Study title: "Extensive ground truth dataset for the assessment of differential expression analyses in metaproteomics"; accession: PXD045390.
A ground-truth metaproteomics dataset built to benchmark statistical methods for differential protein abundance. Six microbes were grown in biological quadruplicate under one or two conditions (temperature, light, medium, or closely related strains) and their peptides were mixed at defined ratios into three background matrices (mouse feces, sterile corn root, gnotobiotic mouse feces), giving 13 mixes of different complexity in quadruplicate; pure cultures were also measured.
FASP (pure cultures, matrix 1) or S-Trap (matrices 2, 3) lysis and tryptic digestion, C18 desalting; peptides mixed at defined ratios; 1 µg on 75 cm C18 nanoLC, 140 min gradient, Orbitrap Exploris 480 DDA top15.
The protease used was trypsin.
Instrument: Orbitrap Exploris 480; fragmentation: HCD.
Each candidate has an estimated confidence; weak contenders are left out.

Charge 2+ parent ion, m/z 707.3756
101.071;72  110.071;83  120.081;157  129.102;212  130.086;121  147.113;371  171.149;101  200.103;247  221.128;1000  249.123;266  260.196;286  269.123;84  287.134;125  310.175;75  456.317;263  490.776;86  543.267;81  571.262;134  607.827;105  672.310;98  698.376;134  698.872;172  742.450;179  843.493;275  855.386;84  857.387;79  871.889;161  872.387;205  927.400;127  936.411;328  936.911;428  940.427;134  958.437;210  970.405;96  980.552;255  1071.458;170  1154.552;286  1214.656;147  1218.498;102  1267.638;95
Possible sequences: {"AQSFHTGQTPVIK": "tentative, 50%", "AQSFHTGQTPVLK": "tentative, 50%"}
Leucine and isoleucine cannot be told apart here.
Precursor neutral mass: 1412.737 Da
Peak identities, assuming the first: 147.11 y1 +K | 260.20 y2 +I | 456.32 y4 +PV | 742.45 y7 +GQT | 843.49 y8 +T | 980.55 y9 +H | 490.78 y9 2+ | 1214.66 y11 +SF | 607.83 y11 2+ | 200.10 b2 +AQ | 287.13 b3 +S | 571.26 b5 +FH | 672.31 b6 +T | 857.39 b8 +GQ | 958.44 b9 +T | 1154.55 b11 +PV | 1267.64 b12 +I | 129.10 y1-H2O | 130.09 y1-NH3 | 269.12 b3-H2O | 940.43 b9-H2O | 543.27 a5 | 698.38 prec-H2O 2+ | 101.07 Imm-Q | 110.07 Imm-H | 120.08 Imm-F | 698.87 prec-H2O 2+ isotope